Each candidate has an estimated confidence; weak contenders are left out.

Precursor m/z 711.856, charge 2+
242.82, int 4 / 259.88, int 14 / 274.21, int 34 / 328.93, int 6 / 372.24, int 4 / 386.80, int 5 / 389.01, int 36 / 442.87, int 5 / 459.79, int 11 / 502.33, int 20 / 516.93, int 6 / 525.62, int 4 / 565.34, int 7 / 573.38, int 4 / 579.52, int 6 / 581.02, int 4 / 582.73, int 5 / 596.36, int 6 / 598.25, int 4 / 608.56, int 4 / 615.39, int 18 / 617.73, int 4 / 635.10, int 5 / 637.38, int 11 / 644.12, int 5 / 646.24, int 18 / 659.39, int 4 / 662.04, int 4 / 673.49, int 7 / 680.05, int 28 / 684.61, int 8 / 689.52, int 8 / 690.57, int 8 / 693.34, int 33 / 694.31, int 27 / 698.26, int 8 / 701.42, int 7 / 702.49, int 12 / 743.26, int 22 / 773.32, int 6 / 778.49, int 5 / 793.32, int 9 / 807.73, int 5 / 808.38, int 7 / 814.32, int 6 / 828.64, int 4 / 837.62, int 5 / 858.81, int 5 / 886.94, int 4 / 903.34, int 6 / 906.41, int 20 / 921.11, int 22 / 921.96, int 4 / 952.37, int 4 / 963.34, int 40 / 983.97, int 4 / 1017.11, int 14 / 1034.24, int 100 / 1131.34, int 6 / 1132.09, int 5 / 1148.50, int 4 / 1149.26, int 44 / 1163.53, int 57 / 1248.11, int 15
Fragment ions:
242.82 b2-17
259.88 b2
274.21 y2
389.01 y3 or b3
442.87 b4-17
459.79 b4
502.33 y4
516.93 b5
598.25 y5-17
615.39 y5
637.38 y11-18^2
646.24 y11^2
662.04 b6-18
680.05 b6
702.49 precursor-18^2
743.26 y6
903.34 b8-18
906.41 y7
921.11 b8
921.96 b8 isotope
963.34 y8
1017.11 b9-17 or y9-17
1034.24 y9 or b9
1131.34 b10-18
1149.26 b10
1163.53 y10
Candidates, best first:
- MQEAGYQLLDVR	99%
PTMs: none
Protein: NADPH-dependent 2,4-dienoyl-CoA reductase/sulfur reductase-like enzyme (C8U37_10398, A0A2T5IPG5)
Residues: 461-472
Protein's organism: Trichococcus patagoniensis
Order not shown by the fragments: E3-A4, L9-D10, V11-R12

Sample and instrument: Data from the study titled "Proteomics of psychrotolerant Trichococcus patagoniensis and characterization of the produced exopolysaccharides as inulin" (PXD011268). Source organism: Trichococcus patagoniensis. The sample: strain: DSM 18806T; material: cells; treatment: growth at 30 °C; extract: French press lysate, in-gel tryptic digest; fraction: gel slice b. Protein digestion was performed with trypsin. MS/MS on LTQ Orbitrap, fragmentation by CID. Fragments were measured at unit resolution, so match them within 0.5 m/z.